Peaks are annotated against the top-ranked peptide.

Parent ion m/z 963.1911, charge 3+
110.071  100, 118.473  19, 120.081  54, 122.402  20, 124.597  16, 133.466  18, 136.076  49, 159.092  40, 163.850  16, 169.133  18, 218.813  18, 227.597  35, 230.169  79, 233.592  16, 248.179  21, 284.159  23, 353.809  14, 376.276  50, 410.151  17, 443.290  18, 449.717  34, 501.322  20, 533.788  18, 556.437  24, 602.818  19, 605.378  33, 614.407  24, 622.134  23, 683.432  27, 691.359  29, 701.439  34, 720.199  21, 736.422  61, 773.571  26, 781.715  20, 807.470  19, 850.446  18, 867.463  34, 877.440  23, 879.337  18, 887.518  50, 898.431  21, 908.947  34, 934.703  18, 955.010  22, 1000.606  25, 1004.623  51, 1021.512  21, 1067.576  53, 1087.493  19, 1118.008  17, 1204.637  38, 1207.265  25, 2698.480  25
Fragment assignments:
- 376.276: y_1
- 605.378: y_4
- 736.422: y_5
- 867.463: y_6
- 1067.576: y_8
- 1204.637: y_9
- 602.818: y_9 2+
- 501.322: b_3
- 614.407: b_4
- 701.439: b_5
- 887.518: b_6
- 1000.606: b_7
- 683.432: b_5-H2O
- 110.071: imm. H
- 159.092: imm. W
- 230.169: intact tag
Peptide call: (+229.16)-GLTLSWIGDGNNILHSIMMSAAK(+229.16)
Estimated confidence: confident, 99%
Modified residues: a TMT 6/10/11-plex tag on the N-terminus and a TMT 6/10/11-plex tag on K23; Elemental formula: C122[13C]8H213N31[15N]2O36S2; Monoisotopic mass: 2886.5502 Da; Error: +0.5 ppm; Explained intensity: 43%; Backbone bonds with an ion: 11 of 22; From protein: Ornithine transcarbamylase, mitochondrial (Otc, P11725); Residues: 188-210; Taxon: Mus musculus; Measured neutral mass: 2886.551 Da

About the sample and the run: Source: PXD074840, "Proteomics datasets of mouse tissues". Derived from Mus musculus. Protein digestion was performed with trypsin. Instrument = Orbitrap Exploris 240; fragmentation = HCD.